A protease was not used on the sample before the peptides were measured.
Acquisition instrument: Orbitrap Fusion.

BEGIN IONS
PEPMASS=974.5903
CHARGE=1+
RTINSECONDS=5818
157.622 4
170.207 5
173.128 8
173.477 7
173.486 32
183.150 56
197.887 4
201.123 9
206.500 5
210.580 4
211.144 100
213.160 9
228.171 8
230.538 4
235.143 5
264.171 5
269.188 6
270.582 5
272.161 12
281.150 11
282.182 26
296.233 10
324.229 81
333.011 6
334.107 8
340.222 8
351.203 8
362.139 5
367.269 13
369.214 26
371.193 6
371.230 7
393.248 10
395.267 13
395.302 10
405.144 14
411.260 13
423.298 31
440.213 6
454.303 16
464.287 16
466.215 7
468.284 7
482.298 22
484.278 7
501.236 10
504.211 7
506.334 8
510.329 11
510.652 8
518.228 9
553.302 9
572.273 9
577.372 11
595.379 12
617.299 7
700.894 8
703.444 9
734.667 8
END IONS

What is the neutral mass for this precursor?
The expression (m/z − 1.00728) × 1 evaluates to 973.583 Da.

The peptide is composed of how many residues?
Residue count: 9.

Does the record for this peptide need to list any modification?
No, none.

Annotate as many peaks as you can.
281.15 [y2+ +YV] | 703.44 [y6+] | 201.12 [b2+ +SL] | 272.16 [b3+ +A] | 369.21 [b4+ +P] | 482.30 [b5+ +I] | 595.38 [b6+ +I] | 351.20 [b4-H2O+] | 464.29 [b5-H2O+] | 577.37 [b6-H2O+] | 173.13 [a2+] | 454.30 [a5+]

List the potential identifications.
SLAPIIVYV
Certainty: high
Close rivals: none in contention

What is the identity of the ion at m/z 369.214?
Identity of m/z 369.214: b4+ - the first 4 residues (SLAP), charge 1+.

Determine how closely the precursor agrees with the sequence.
The mass error is -1.8 ppm, as the calculated m/z is 974.5921.